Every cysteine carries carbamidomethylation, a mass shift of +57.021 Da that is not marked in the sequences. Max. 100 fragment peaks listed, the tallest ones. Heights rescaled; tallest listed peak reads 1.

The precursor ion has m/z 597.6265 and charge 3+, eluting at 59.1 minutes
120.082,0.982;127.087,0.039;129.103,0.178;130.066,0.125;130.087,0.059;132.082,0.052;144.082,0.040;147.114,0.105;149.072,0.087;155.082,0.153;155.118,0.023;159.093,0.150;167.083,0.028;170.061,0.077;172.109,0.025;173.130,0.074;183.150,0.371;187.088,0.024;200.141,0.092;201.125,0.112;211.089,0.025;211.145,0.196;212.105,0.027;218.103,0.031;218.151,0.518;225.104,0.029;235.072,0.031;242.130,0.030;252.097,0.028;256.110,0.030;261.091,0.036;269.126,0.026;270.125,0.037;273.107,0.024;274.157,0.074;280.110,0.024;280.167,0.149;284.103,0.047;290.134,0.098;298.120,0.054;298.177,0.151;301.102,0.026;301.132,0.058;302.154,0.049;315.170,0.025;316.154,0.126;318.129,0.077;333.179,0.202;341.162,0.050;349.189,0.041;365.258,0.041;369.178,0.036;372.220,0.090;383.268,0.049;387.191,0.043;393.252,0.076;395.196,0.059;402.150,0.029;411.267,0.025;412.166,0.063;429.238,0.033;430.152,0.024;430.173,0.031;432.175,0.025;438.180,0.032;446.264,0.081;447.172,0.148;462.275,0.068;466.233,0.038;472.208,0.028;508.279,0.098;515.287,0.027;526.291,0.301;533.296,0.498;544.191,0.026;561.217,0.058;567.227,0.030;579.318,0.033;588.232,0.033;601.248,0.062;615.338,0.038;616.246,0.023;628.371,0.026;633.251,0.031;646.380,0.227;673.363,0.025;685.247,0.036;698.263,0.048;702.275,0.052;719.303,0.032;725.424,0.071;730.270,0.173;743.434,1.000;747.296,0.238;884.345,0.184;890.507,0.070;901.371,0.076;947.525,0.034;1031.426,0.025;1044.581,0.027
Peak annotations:
  147.114 y1 +K
  218.151 y2 +A
  333.179 y3 +D
  446.264 y4 +I
  533.296 y5 +S
  646.380 y6 +L
  743.434 y7 +P
  372.220 y7^2
  890.507 y8 +F
  947.525 y9 +G
  1044.581 y10 +P
  318.129 b2 +WM
  447.172 b3 +E
  633.251 b4 +W
  747.296 b5 +N
  901.371 b7 +PG
  129.103 y1-18
  130.087 y1-17
  200.141 y2-18
  201.125 y2-17
  315.170 y3-18
  316.154 y3-17
  429.238 y4-17
  515.287 y5-18
  628.371 y6-18
  725.424 y7-18
  730.270 b5-17
  884.345 b7-17
  290.134 a2
  719.303 a5
  127.087 internal PG-28
  155.082 internal PG
  183.150 internal PL-28
  211.145 internal PL
  212.105 internal NP
  261.091 internal ME
  269.126 internal NPG
  280.167 internal PLS-18
  298.177 internal PLS
  301.132 internal WN
  302.154 internal PGF
  387.191 internal SIDA
  412.166 internal EWN-18
  430.173 internal EWN
  526.291 internal PLSID
  561.217 internal MEWN
  120.082 Imm-F
  159.093 Imm-W
Leading candidate: WMEWNPGFPLSIDAK, 99%
Mods: none; Cleavages seen: 13 of 14; Measured neutral mass: 1789.858 Da; Order not shown by the fragments: W1-M2

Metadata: The sample material stems from Homo sapiens. Proteolytic enzyme: trypsin. Precursor fragmentation: HCD.